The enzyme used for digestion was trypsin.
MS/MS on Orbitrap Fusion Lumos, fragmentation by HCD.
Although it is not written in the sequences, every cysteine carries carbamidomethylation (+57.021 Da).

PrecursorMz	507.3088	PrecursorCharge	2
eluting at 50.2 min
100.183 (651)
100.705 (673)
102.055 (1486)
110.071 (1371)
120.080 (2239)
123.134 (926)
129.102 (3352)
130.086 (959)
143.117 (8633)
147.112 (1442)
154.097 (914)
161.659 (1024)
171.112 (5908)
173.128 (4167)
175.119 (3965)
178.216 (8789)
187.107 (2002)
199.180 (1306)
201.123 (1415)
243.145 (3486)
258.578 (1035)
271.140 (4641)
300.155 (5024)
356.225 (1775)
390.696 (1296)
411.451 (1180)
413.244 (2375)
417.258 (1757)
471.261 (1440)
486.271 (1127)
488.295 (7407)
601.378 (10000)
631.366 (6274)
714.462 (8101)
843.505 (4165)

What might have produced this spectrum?
#1 GLEILAK[+114.0429]R (99%)

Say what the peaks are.
102.055 (imm. E), 143.117 (a2), 171.112 (b2), 175.119 (y1), 300.155 (b3), 413.244 (b4), 417.258 (y2), 471.261 (y3-NH3), 488.295 (y3), 601.378 (y4), 714.462 (y5), 843.505 (y6)

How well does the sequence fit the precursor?
Calc. m/z 507.3087, error +0.1 ppm.

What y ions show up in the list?
y1, y2, y3, y4, y5 and y6.

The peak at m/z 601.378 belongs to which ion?
The peak at m/z 601.378 comes from y4, that is, the last 4 residues (LAKR), charge 1+.